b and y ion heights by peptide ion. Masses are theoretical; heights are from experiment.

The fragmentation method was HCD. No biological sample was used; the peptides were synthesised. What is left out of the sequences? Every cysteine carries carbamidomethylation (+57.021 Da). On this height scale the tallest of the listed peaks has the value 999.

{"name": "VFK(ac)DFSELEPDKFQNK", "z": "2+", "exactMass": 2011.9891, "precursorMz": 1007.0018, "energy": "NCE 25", "productMz": [147.113, 247.144, 261.156, 389.214, 417.250, 532.277, 536.283, 664.378, 679.345, 741.367, 766.377, 798.881, 876.457, 876.928, 883.933, 895.420, 933.949, 957.468, 1005.500, 1008.504, 1118.584, 1137.546, 1247.627, 1334.659, 1481.727, 1596.754, 1624.789, 1752.848], "abundance": [40, 40, 230, 130, 280, 300, 220, 230, 150, 200, 30, 120, 999, 40, 549, 60, 50, 220, 440, 160, 320, 360, 170, 280, 240, 270, 110, 110], "ann": ["y1", "b2", "y2", "y3", "b3", "b4", "y4", "y5", "b5", "y12++", "b6", "y13++", "y7", "b14++", "y14++", "b7", "b15++", "y15++", "y8", "b8", "y9", "b9", "y10", "y11", "y12", "y13", "b13", "b14"]}

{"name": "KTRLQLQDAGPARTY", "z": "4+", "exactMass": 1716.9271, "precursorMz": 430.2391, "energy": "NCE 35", "productMz": [182.081, 283.129, 290.184, 304.164, 314.200, 328.526, 332.674, 370.742, 386.251, 434.772, 439.230, 492.285, 510.267, 527.804, 556.315, 607.320, 627.394, 664.341, 740.478, 868.536, 983.563], "abundance": [110, 30, 20, 639, 60, 20, 80, 250, 10, 220, 110, 999, 619, 50, 40, 639, 60, 380, 40, 10, 20], "ann": ["y1", "y2", "b7+++", "y5++", "b5++", "b8+++", "y6++", "b6++", "b3", "b7++", "y3", "b8++", "y4", "b9++", "b10++", "y5", "b5", "y6", "b6", "b7", "b8"]}

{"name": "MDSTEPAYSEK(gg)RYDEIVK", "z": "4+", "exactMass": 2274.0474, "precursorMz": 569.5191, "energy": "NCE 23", "productMz": [147.113, 247.075, 435.154, 460.909, 461.753, 515.263, 564.197, 571.293, 582.822, 647.344, 647.990, 661.250, 677.001, 690.859, 715.343, 772.391, 807.910, 856.436, 920.957, 971.481], "abundance": [40, 180, 40, 30, 20, 180, 270, 789, 60, 90, 40, 50, 300, 539, 350, 809, 170, 999, 140, 60], "ann": ["y1", "b2", "b4", "y10+++", "y7++", "y11+++", "b5", "y13+++", "y8++", "y9++", "y15+++", "b6", "y16+++", "y10++", "y17+++", "y11++", "y12++", "y13++", "y14++", "y15++"]}

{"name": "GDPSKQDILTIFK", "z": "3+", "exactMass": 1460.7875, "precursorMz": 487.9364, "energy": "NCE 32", "productMz": [147.113, 173.056, 254.660, 294.181, 311.202, 407.265, 421.206, 508.313, 553.334, 596.850, 613.294, 621.397, 645.377, 728.321, 734.481, 841.405, 849.508, 977.567, 1105.662, 1192.694], "abundance": [370, 579, 30, 999, 50, 270, 40, 809, 210, 350, 20, 799, 759, 210, 160, 100, 190, 250, 50, 70], "ann": ["y1", "b2", "y4++", "y2", "y5++", "y3", "b8++", "y4", "y9++", "y10++", "b6", "y5", "y11++", "b7", "y6", "b8", "y7", "y8", "y9", "y10"]}

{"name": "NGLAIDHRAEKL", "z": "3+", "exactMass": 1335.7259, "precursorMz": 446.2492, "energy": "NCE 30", "productMz": [132.102, 172.072, 260.197, 285.156, 361.185, 377.222, 434.735, 491.277, 526.796, 583.338, 611.849, 721.363, 753.437, 868.464], "abundance": [310, 210, 130, 180, 70, 519, 270, 370, 999, 110, 250, 60, 110, 160], "ann": ["y1", "b2", "y2", "b3", "b7++", "y6++", "y7++", "y8++", "y9++", "y10++", "y11++", "b7", "y6", "y7"]}

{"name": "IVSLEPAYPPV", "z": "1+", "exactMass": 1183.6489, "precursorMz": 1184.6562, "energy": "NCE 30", "productMz": [215.139, 300.192, 312.192, 475.255, 542.318, 643.345, 873.472], "abundance": [200, 60, 999, 70, 70, 100, 60], "ann": ["y2", "b3", "y3", "y4", "b5", "y6", "b8"]}